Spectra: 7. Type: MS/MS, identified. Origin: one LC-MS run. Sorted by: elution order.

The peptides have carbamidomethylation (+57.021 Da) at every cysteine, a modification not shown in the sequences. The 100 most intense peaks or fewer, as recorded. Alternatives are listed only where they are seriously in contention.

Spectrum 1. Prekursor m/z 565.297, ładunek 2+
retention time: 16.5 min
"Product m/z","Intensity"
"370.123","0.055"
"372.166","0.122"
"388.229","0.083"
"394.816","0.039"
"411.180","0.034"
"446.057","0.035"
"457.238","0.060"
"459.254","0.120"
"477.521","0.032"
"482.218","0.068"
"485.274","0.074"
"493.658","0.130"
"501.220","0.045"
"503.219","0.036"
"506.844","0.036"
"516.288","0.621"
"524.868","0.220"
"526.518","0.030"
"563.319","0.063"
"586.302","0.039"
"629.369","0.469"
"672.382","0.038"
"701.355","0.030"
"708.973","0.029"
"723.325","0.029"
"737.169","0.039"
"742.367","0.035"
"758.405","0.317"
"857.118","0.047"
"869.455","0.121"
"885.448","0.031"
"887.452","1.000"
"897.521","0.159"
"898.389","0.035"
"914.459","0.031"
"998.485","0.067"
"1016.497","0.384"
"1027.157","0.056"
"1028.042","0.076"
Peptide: LEEELQNVR, probability 99%
Peaks accounted for:
887.45,y7
516.29,y4
629.37,y5
1016.50,y8
758.41,y6
869.46,y7-H2O
388.23,y3
998.49,y8-H2O
501.22,b4
742.37,b6

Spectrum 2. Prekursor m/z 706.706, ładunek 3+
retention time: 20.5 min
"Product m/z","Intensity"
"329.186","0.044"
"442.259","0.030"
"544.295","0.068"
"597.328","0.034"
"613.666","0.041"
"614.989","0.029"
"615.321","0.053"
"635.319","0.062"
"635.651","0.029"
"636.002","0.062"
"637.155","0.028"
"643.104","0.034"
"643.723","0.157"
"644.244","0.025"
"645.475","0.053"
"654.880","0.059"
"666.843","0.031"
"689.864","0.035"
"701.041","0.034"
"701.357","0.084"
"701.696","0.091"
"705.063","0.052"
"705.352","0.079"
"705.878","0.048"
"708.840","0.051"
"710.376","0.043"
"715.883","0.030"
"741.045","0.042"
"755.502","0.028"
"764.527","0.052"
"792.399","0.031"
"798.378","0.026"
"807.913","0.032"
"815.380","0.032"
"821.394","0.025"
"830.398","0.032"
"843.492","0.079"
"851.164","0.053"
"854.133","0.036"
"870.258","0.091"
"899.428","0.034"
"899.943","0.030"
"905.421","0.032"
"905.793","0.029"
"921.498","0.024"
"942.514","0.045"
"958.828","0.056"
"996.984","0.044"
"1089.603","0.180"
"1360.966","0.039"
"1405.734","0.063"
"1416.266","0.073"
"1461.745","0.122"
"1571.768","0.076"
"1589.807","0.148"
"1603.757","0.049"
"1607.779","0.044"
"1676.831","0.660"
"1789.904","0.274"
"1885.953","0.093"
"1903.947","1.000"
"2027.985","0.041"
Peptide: TINLSQENEPDIYNAIKR, probability 90%
Peaks accounted for:
1903.95,y16
1676.83,y14
1789.90,y15
1089.60,y9
1589.81,y13
1461.75,y12
1885.95,y16-H2O
1571.77,y13-H2O
635.32,y16+++
329.19,b3
830.40,y14-NH3++
666.84,y11++
442.26,b4
635.65,y16+++ M+1

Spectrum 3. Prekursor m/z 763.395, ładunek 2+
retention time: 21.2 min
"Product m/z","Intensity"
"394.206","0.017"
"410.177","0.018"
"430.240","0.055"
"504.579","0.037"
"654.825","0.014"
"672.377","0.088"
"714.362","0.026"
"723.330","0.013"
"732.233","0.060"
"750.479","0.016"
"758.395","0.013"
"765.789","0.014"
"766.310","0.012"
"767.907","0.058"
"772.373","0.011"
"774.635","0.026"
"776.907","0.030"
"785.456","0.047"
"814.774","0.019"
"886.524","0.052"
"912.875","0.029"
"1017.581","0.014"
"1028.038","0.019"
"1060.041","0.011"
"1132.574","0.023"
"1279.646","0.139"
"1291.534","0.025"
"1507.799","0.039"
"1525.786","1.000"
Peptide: VFFDMTLGGKPTGR, probability 90%
Peaks accounted for:
1525.79,p
1279.65,y12
672.38,y7
430.24,y4
785.46,y8
1132.57,y11

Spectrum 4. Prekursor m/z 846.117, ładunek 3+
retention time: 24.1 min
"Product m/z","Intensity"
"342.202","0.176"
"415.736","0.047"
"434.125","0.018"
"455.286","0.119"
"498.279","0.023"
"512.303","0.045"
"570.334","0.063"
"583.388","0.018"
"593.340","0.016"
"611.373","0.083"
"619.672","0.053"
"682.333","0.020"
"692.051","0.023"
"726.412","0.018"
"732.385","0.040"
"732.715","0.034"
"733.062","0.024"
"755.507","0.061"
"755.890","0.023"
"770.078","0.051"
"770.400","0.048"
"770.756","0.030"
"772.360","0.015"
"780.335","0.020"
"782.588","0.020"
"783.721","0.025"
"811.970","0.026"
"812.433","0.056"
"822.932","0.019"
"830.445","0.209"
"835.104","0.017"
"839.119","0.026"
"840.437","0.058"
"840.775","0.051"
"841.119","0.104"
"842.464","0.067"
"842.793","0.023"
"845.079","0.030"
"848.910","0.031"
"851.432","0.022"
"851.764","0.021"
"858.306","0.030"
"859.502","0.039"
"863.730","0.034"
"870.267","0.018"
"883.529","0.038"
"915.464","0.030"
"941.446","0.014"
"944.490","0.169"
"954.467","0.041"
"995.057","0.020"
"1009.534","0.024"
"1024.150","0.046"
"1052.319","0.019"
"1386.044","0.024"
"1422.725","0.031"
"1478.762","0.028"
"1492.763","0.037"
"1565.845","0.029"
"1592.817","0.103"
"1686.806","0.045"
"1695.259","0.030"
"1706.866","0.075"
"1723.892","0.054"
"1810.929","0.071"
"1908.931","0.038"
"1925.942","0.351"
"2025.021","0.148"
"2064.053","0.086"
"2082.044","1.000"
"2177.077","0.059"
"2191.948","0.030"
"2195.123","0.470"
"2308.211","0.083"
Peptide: DLLLGVDSTISHQNVNPYPKGIR, probability 90%
Peaks accounted for:
2082.04,y19
2195.12,y20
1925.94,y17
342.20,b3
2025.02,y18
455.29,b4
1592.82,b15
2064.05,b19
611.37,b6
2308.21,y21
1706.87,b16
1810.93,y16
840.44,p-NH3+++
1723.89,y15
770.08,y21+++
840.78,p-NH3+++ M+1
415.74,y7++
512.30,b5
954.47,y17-H2O++
732.39,y20+++
1908.93,y17-NH3
1492.76,y13-NH3
732.72,y20+++ M+1
1422.73,y12
1009.53,b10-H2O
726.41,b7

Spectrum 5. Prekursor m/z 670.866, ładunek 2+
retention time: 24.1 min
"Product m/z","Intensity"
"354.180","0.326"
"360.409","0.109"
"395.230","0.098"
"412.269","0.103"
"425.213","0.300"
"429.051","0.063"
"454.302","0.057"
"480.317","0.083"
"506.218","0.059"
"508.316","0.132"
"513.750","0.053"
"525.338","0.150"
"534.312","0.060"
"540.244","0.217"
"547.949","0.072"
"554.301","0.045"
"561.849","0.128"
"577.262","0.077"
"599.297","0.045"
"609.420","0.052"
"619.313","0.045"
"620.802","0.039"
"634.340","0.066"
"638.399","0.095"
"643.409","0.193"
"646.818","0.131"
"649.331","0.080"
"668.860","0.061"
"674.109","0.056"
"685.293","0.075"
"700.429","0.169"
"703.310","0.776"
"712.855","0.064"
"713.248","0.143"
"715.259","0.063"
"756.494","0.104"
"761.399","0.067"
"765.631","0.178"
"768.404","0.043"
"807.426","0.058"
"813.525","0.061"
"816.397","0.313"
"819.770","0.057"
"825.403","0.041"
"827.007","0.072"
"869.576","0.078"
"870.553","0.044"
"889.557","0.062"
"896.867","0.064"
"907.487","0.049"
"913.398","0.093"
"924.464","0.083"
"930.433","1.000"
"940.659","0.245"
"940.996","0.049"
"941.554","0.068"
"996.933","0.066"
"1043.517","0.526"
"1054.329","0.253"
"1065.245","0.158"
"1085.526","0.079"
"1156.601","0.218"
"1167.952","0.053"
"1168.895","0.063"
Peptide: ALLLNLYDAPTH, probability 99%
Peaks accounted for:
930.43,y8
703.31,y6
1043.52,y9
354.18,y3
816.40,y7
425.21,y4
1156.60,y10
540.24,y5
525.34,b5
508.32,b5-NH3
913.40,y8-NH3
685.29,y6-H2O
454.30,internal LLLN
513.75,y9-NH3++

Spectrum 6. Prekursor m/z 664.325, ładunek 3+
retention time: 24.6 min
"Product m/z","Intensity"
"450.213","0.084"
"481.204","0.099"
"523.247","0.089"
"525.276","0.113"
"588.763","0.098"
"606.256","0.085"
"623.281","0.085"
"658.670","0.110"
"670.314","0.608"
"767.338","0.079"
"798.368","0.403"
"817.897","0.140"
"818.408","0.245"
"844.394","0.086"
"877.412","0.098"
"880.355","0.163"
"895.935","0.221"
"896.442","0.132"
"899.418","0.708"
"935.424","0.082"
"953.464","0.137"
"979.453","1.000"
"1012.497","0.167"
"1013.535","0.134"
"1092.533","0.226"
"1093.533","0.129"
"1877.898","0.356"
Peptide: (+42.01)-ASGVGVHDDVITQFNDFK, probability 90%
Peaks accounted for:
979.45,b10
899.42,y7
670.31,y5
798.37,y6
1877.90,y17
1092.53,b11
895.94,y16++
1012.50,y8
817.90,y14++
896.44,y16++ M+1
1093.53,b11 M+1
523.25,y4
450.21,y7++

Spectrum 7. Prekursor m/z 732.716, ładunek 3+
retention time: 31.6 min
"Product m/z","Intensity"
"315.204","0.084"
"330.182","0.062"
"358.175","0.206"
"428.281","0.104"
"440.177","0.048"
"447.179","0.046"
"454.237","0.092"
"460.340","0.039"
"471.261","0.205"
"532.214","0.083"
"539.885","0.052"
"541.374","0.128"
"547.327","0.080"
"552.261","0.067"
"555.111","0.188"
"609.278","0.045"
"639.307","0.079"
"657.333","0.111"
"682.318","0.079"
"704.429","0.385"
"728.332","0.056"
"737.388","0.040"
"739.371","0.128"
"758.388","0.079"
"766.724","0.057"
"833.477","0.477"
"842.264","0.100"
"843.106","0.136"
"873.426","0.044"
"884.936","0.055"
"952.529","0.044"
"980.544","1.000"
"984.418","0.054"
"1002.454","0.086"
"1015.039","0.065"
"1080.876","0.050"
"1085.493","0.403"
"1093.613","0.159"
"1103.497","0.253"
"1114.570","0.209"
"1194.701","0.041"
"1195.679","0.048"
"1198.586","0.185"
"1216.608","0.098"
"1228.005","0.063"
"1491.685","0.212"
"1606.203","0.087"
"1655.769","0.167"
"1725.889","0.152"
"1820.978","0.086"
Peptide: NSGVIWTDETLFEYLLAPK, probability 85% / NSGVIWTEDTLFEYLLAPK, probability 15%
Peaks accounted for (best match):
980.54,y8
833.48,y7
1085.49,b10-H2O
704.43,y6
1103.50,b10
358.18,b4
471.26,b5
1198.59,b11-H2O
1655.77,b14
1093.61,y9
1725.89,y14
541.37,y5
657.33,b6
428.28,y4
1216.61,b11
454.24,b5-NH3
1820.98,y15-H2O
1002.45,b9
315.20,y3
547.33,y9++
758.39,b7
873.43,b8
1194.70,y10

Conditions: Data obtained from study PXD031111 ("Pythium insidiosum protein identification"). This one is from Pythium sp. PV So7. Conditions of this sample: strain: Pi-S; material: cell-free culture filtrate; medium: Sabouraud dextrose broth; time: 7 days; treatment: 37 °C (body temperature). Enzyme: trypsin. Spectra from Bruker Daltonics micrOTOF series.